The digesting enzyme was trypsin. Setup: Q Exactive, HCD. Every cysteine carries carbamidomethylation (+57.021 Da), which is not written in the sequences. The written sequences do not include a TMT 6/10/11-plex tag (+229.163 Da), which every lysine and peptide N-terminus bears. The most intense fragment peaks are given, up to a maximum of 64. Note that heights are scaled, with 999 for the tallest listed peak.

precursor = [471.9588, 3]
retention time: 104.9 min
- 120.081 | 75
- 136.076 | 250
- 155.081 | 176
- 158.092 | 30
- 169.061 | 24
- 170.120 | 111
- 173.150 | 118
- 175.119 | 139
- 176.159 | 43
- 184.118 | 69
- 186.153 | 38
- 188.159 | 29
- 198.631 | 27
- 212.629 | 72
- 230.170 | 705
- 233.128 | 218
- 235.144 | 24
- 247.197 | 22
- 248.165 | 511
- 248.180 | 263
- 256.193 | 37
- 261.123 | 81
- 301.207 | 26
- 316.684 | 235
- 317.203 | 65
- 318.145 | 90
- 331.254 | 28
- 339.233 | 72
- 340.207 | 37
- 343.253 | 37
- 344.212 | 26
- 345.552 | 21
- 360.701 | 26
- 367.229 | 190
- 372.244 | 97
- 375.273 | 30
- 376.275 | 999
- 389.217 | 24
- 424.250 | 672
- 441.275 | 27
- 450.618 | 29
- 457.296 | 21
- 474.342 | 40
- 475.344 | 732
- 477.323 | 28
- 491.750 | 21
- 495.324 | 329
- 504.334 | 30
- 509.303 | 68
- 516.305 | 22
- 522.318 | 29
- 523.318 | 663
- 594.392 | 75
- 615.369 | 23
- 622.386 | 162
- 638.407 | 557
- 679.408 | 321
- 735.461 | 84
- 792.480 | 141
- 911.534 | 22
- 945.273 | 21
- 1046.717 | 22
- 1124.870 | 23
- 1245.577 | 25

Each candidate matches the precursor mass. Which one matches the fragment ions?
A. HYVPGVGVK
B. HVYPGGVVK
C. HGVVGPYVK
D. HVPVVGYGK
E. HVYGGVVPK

It's C: HGVVGPYVK. Count the b and y ions that match: 4 for A, 4 for B, 13 for C, 3 for D and 3 for E.

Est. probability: 99%
Peak labels: 376.28 [y1], 475.34 [y2], 230.17 [cleaved tag], 424.25 [b2], 523.32 [b3], 638.41 [y3], 495.32 [a3], 679.41 [b5], 136.08 [immonium Y], 233.13 [int(PY-CO)], 367.23 [b1], 155.08 [int(GP)], 622.39 [b4], 792.48 [y5], 318.15 [int(GPY)], 735.46 [y4], 261.12 [int(PY)], 594.39 [a4], 339.23 [a1], 212.63 [b2++], 184.12 [b1++], 340.21 [b5++]